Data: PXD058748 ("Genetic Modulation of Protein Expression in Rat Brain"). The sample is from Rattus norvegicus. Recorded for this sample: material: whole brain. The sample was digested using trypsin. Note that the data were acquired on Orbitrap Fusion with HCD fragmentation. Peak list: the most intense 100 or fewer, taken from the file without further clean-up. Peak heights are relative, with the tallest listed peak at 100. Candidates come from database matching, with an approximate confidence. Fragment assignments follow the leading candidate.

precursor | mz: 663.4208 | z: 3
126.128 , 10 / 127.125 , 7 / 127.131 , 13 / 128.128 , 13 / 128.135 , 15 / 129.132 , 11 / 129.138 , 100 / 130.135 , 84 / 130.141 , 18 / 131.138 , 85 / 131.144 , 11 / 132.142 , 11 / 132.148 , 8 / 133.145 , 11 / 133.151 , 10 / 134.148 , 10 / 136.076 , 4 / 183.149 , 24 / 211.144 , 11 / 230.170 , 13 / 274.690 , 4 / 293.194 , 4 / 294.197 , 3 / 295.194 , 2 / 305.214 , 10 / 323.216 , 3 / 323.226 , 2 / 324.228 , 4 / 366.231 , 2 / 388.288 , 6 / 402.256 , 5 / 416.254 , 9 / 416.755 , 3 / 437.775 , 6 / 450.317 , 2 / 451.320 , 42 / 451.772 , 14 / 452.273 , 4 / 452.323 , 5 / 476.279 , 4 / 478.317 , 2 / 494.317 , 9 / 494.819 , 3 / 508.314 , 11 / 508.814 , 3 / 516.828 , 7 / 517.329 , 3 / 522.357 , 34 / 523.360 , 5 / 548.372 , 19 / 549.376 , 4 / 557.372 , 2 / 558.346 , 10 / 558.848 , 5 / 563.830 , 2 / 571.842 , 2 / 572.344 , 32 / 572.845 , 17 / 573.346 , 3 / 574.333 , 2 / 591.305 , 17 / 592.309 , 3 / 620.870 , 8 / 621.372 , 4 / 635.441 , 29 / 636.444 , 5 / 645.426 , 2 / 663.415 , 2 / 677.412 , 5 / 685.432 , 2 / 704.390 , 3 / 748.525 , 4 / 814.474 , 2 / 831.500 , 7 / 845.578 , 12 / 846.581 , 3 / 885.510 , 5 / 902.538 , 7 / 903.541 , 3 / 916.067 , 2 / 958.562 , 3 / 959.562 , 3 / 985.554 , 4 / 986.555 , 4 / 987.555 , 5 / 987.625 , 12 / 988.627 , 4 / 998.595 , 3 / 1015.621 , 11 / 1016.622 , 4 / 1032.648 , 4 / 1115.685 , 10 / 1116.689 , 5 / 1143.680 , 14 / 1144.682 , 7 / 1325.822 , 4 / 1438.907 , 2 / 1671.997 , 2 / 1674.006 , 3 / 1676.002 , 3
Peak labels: 451.320 -> y1; 522.357 -> y2; 635.441 -> y3; 748.525 -> y4; 845.578 -> y5; 831.500 -> b4; 416.254 -> b4^2; 902.538 -> b5; 451.772 -> b5^2; 1015.621 -> b6; 508.314 -> b6^2; 1143.680 -> b7; 572.344 -> b7^2; 620.870 -> b8^2; 677.412 -> b9^2; 557.372 -> b2-NH3; 685.432 -> b3-NH3; 814.474 -> b4-NH3; 885.510 -> b5-NH3; 998.595 -> b6-NH3; 563.830 -> b7-NH3^2; 987.625 -> a6; 1115.685 -> a7; 183.149 -> int(PI-CO); 211.144 -> int(PI); 324.228 -> int(PIL); 305.214 -> tag ion; 126.128 -> reporter ion; 127.125 -> reporter ion; 127.131 -> reporter ion; 128.128 -> reporter ion; 128.135 -> reporter ion; 129.132 -> reporter ion; 129.138 -> reporter ion; 130.135 -> reporter ion; 130.141 -> reporter ion; 131.138 -> reporter ion; 131.144 -> reporter ion; 132.142 -> reporter ion; 132.148 -> reporter ion; 133.145 -> reporter ion; 133.151 -> reporter ion; 134.148 -> reporter ion; 416.755 -> b4^2 13C; 452.273 -> b5^2 13C; 452.323 -> y1 13C; 508.814 -> b6^2 13C; 523.360 -> y2 13C; 572.845 -> b7^2 13C; 573.346 -> b7^2 13C2; 621.372 -> b8^2 13C; 636.444 -> y3 13C; 846.581 -> y5 13C; 903.541 -> b5 13C; 988.627 -> a6 13C; 1016.622 -> b6 13C; 1116.689 -> a7 13C; 1144.682 -> b7 13C
Rank 1: (+304.21)-RLQEALQPILAK(+304.21)
Certainty: 99%
Alternatives: none
Modified residues: a TMTpro tag on the N-terminus and a TMTpro tag on K12
Chemical formula: C78[13C]14H160N20[15N]4O23
Bonds covered: 8 of 11
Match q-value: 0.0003
Source protein: Regulator of G-protein signaling 14 (Rgs14, O08773)
Measured neutral mass: 1987.241 Da
Stretches of unproven order: R1-E4